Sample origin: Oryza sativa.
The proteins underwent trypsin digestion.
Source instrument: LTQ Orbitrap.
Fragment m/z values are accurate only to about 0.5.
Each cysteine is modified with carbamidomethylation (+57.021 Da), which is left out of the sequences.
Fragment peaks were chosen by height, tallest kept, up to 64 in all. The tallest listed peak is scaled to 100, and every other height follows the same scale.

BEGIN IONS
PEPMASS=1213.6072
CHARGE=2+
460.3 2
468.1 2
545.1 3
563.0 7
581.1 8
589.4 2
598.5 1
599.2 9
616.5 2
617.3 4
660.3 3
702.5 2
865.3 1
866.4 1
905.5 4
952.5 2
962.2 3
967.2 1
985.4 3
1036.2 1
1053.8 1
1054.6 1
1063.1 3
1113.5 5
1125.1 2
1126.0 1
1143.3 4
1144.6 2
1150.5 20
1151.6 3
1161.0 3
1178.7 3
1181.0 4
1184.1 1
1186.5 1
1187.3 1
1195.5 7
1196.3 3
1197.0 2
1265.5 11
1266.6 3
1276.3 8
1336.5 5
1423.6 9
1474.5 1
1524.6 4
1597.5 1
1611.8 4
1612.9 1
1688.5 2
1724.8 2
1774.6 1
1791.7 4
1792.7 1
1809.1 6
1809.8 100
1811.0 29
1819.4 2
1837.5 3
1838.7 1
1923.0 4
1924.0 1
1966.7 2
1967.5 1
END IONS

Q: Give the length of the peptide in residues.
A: Length: 22 residues.

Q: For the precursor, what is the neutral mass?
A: 2425.200 Da. Working: subtract the proton mass 1.00728 from the m/z, then multiply by 2.

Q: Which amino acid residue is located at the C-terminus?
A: Arginine [R].

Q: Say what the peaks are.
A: y16 (1809.8), y16+i (1811.0), y9 (1150.5), y10 (1265.5), b6-H2O (599.2), y12 (1423.6), b13 (1276.3), y20²⁺ (1113.5), y11 (1336.5), b6 (617.3), y14 (1611.8), y16-H2O (1791.7), y16²⁺ (905.5), b12-H2O (1143.3), y13 (1524.6), y17 (1923.0), y9+i (1151.6), y10+i (1266.6), y17²⁺ (962.2), y19²⁺ (1063.1), b10-H2O (985.4), y5 (702.5), b19 (1966.7), y7 (952.5), b17 (1724.8), y17+i (1924.0), b19+i (1967.5), y14+i (1612.9)

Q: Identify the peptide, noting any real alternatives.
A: TVTTTIPTSTSADPTSYLEWVR 99%

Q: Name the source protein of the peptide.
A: Os06g0719600 protein (P0541C02.38-1, Q5Z4H5), residues 288 to 309 (not unique: other genes encoding it, 6).

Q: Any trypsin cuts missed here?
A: No missed cleavages.

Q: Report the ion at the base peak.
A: At m/z 1809.8: y16, corresponding to the last 16 residues (PTSTSADPTSYLEWVR), charge 1+.

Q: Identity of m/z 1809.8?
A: The ion at m/z 1809.8 is y16, corresponding to the last 16 residues (PTSTSADPTSYLEWVR), charge 1+.